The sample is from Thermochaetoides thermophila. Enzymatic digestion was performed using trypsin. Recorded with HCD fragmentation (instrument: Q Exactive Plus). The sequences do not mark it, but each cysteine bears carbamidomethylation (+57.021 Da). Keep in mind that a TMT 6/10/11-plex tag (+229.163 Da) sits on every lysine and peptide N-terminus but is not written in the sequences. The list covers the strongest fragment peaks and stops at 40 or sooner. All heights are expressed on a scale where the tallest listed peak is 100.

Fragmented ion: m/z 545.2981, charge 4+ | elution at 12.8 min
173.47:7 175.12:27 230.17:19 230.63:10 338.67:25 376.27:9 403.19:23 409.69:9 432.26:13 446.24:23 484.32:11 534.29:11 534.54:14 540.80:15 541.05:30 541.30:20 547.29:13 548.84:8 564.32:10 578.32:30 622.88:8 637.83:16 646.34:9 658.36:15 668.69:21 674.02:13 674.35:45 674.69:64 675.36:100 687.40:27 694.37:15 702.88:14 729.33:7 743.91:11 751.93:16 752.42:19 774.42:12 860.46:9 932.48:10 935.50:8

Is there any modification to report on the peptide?
No modification to report.

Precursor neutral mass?
2177.163 Da. Working: subtract the proton mass 1.00728 from the m/z, then multiply by 4.

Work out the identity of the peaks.
175.12 y1; 230.17 cleaved tag; 230.63 y3(2+); 338.67 y5(2+); 403.19 y6(2+); 446.24 b2; 540.80 prec-H2O(4+); 541.05 prec-NH3(4+); 541.30 prec-NH3(4+) 13C; 547.29 b3; 578.32 y12(3+); 622.88 b7(2+); 637.83 y8-NH3(2+); 646.34 y8(2+); 668.69 b13(3+); 675.36 b4; 687.40 b8(2+); 694.37 y9-NH3(2+); 702.88 y9(2+); 743.91 y10-NH3(2+); 751.93 b9(2+); 752.42 y10(2+); 774.42 b5

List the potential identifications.
TDTQVLKEESERER
Probability: 99%
Runners-up: n/a

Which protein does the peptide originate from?
Uncharacterized protein (CTHT_0009570, G0S0C9, Chaetomium thermophilum), residues 100 to 113.

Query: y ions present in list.
y1, y3, y5, y6, y8, y9, y10 and y12.

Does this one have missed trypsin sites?
2, on the C-terminal side of K7 and R12.

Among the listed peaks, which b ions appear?
b2, b3, b4, b5, b7, b8, b9 and b13.